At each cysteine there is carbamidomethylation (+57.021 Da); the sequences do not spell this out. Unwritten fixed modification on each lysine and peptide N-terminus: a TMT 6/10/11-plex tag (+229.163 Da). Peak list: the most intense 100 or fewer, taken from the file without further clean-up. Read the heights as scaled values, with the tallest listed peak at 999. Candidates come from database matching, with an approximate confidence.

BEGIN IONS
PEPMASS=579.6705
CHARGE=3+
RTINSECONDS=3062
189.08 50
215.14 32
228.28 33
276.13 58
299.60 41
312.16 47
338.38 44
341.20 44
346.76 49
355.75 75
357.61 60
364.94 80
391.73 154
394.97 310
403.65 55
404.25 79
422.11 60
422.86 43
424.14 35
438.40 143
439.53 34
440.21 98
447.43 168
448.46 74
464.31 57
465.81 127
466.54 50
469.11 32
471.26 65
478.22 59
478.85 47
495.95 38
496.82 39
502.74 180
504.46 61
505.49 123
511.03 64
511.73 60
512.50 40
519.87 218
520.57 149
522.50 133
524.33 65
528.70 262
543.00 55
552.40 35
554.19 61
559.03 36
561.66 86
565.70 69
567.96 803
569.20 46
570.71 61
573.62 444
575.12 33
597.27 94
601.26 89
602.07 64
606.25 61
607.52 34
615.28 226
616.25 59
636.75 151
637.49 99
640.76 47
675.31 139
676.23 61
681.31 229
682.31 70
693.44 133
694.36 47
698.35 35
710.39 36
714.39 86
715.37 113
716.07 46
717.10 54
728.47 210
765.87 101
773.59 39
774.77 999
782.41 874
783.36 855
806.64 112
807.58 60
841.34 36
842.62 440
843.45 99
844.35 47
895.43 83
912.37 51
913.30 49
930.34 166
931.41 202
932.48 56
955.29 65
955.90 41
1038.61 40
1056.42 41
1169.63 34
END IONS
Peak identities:
y6	782.41
y4	567.96
precursor-H2O^3+	573.62
b7	842.62
b9^2+	528.70
y5	681.31
b5	615.28
b9-H2O^2+	519.87
b6	728.47
y6^2+	391.73
y8^2+	505.49
b7 iso1	843.45
y3	440.21
b5-H2O	597.27
y9^2+	561.66
y7	895.43
b6^2+	364.94
y5 iso1	682.31
b3	471.26
b5 iso1	616.25
y2	312.16
b6-H2O	710.39
b10	1169.63
Assignment: GALGSLNITLQQHR (confidence 99%)
Modifications: only the fixed ones
Formula: C72[13C]4H130N23[15N]O22
Calculated monoisotopic mass: 1735.9896 Da
Backbone bonds with an ion: 9 of 13
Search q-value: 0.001
From protein: 2'-5'-oligoadenylate synthase 3 (Oas3, Q8VI93)
Position in protein: 31-44
Species: Mus musculus
Observed mass: 1735.990 Da
Order not shown by the fragments: G1-L3, G4-S5, H13-R14

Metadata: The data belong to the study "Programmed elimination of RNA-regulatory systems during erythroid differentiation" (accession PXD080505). Species listed for the study: Homo sapiens and Mus musculus. The sample: material: sorted blood reticulocytes; method: TMT multiplexed, SPS-MS3 with FAIMS; fraction: BPRP fraction 03. The digest was prepared with trypsin. Fragmented using CID. The fragment scans are low resolution (about ±0.5 m/z).